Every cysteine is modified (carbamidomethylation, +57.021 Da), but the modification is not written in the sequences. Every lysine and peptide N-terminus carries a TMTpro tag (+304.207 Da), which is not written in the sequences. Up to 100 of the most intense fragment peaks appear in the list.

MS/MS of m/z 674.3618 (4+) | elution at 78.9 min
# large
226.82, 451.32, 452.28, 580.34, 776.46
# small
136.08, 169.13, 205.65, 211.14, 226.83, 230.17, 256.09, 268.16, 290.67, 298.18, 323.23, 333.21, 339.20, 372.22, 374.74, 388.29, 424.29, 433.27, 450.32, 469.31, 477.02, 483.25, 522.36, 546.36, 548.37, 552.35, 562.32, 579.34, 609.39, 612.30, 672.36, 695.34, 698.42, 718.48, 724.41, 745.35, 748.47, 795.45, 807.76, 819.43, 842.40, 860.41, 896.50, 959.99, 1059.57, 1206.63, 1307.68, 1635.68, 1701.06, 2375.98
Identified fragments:
136.08 → immonium Y
211.14 → int. PL
298.18 → int. PLS
424.29 → a1
451.32 → y1
452.28 → b1
483.25 → int. PLSGQ
522.36 → y2
552.35 → a2
580.34 → b2
609.39 → y3
612.30 → int. PLSGQE
724.41 → y4
748.47 → a4
776.46 → b4
795.45 → y5
896.50 → y6
959.99 → y15²⁺
1059.57 → y7
1206.63 → y8
1307.68 → y9
First choice: FQPVPLSGQETFYTADSAK [99%]
Formula: C111[13C]14H190N24[15N]4O37
Theoretical neutral mass: 2693.4198 Da
Bonds covered: 12 of 18
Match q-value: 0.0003
Source protein: Uncharacterized protein (Bd1448, Q6MN17)
Residues: 578-596
Measured neutral mass: 2693.418 Da

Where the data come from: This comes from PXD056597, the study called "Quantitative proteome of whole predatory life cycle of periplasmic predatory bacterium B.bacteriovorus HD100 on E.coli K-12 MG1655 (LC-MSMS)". Species of origin: Bdellovibrio bacteriovorus HD100. The sample: strain: HD100 and K-12 MG1655; material: cell pellet; genotype: wild type; medium: Ca/HEPES buffer. The peptides result from digestion with trypsin. Spectra were acquired on Orbitrap Fusion Lumos.